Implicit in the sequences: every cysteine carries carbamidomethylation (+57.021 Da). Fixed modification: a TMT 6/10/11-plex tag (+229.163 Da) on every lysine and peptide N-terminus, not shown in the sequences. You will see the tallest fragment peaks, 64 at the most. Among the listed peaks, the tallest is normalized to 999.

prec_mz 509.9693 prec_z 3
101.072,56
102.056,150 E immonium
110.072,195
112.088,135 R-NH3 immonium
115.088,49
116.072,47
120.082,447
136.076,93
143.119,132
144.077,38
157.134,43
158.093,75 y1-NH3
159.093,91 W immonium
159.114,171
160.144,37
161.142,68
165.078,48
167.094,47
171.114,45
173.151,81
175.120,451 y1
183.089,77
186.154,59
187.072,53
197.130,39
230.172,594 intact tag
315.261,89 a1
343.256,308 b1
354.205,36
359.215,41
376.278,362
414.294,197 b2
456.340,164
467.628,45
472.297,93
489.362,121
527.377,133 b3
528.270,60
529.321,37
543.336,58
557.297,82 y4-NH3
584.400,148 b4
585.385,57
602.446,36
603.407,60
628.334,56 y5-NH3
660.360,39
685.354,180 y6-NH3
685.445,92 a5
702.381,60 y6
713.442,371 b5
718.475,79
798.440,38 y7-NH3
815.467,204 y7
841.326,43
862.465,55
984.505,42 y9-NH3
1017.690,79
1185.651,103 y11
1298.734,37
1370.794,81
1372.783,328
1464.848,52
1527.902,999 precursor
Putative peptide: IALGELGAGWRR [weak, 55%] or LALGELGAGWRR [weak, 40%]
Mass alone cannot separate the I and L versions.

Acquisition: Origin (species): Cupriavidus necator H16. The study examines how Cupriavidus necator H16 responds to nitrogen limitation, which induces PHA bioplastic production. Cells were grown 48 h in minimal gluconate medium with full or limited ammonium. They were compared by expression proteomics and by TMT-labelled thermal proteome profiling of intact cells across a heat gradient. Proteins were subjected to digestion with trypsin. Acquired on Q Exactive. The software merged each recognised isotope cluster into one peak at charge 1.